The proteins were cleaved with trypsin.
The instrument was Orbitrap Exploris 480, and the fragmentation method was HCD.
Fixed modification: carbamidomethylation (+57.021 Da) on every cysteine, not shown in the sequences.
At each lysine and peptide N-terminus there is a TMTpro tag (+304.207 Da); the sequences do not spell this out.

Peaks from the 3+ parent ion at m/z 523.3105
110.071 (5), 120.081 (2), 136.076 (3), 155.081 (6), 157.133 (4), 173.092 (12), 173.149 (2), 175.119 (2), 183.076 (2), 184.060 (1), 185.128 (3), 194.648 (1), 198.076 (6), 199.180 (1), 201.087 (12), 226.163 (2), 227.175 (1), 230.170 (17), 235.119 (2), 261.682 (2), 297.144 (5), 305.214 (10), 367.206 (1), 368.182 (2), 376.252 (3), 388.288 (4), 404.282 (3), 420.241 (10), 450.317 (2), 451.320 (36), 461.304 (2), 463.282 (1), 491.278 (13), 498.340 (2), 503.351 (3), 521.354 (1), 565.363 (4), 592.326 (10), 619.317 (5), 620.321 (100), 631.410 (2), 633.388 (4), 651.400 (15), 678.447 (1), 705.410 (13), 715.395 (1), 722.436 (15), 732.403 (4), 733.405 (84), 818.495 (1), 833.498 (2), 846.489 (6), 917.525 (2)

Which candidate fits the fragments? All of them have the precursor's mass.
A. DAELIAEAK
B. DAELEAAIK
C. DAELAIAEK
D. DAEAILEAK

DAELIAEAK, candidate A. Matched b and y ions per candidate: 11 for A, 6 for B, 8 for C and 8 for D.

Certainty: secure
Fragment assignments: 451.320 = y_1, 226.163 = y_1^2, 261.682 = y_2^2, 651.400 = y_3, 722.436 = y_4, 420.241 = b_1, 491.278 = b_2, 620.321 = b_3, 733.405 = b_4, 846.489 = b_5, 917.525 = b_6, 633.388 = y_3-18, 705.410 = y_4-17, 818.495 = y_5-17, 715.395 = b_4-18, 463.282 = a_2, 592.326 = a_3, 157.133 = internal-IA-28, 173.092 = internal-AE-28, 183.076 = internal-AE-18, 185.128 = internal-IA, 199.180 = internal-LI-28, 201.087 = internal-AE, 227.175 = internal-LI, 305.214 = intact tag